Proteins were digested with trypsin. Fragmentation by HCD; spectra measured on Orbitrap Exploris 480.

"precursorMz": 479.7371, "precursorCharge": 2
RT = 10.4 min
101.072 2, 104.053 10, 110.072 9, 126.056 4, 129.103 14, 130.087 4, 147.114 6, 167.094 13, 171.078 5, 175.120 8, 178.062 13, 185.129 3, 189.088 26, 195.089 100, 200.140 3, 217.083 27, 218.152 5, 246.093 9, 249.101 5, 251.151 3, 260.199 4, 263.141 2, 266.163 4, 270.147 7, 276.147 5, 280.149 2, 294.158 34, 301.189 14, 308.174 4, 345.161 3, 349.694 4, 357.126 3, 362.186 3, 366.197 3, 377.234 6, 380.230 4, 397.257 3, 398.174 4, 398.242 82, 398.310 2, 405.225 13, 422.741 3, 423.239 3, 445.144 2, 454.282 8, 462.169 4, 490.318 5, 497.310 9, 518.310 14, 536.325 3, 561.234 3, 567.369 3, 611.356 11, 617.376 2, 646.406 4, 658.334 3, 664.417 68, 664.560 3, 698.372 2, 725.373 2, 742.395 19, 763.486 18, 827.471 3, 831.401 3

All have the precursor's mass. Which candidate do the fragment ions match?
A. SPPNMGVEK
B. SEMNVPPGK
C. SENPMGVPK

Answer: B

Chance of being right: 99%
Annotation: y1 147.114, y3 301.189, y4 398.242, y5 497.310, y6 611.356, y7 742.395, b2 217.083, b4 462.169, b5 561.234, y1-H2O 129.103, y1-NH3 130.087, y4-H2O 380.230, y7-NH3 725.373, b4-NH3 445.144, a2 189.088, internal-MNV 345.161, Imm-M 104.053